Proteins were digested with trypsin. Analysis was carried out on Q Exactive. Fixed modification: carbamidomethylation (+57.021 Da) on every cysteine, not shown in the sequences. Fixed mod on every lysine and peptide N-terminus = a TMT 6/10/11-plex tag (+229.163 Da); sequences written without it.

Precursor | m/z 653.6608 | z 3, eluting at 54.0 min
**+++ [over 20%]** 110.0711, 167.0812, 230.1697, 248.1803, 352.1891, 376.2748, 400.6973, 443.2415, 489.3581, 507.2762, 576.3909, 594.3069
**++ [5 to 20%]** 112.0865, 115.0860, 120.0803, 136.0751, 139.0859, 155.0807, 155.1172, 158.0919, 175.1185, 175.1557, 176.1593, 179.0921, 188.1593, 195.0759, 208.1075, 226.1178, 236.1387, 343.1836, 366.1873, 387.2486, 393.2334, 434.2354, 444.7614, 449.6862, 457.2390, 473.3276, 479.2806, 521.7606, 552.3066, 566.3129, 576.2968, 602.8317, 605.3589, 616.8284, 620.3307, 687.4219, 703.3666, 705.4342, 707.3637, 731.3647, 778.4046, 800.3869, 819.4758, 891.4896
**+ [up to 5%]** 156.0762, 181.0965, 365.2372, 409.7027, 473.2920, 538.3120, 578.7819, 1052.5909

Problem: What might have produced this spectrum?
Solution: {"YNSHS[Phospho]LENESIK": 0.99}

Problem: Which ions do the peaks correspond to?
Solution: intact tag at 230.1697 | imm. H at 110.0711 | y1 at 376.2748 | b3 at 594.3069 | b5-H3PO4^2+ at 400.6973 | y3 at 576.3909 | b2 at 507.2762 | y2 at 489.3581 | a3 at 566.3129 | b3-H2O at 576.2968 | b1 at 393.2334 | y5 at 819.4758 | b4^2+ at 366.1873 | b6-H3PO4^2+ at 457.2390 | b7-H3PO4^2+ at 521.7606 | y4 at 705.4342 | imm. Y at 136.0751 | y4-H2O at 687.4219 | b5^2+ at 449.6862 | b5-H3PO4 at 800.3869 | b4 at 731.3647 | a2 at 479.2806 | a4 at 703.3666 | a1 at 365.2372 | b8-H3PO4^2+ at 578.7819

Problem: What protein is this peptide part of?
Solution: Myotubularin (MTM1, Q13496), residues 9 to 20.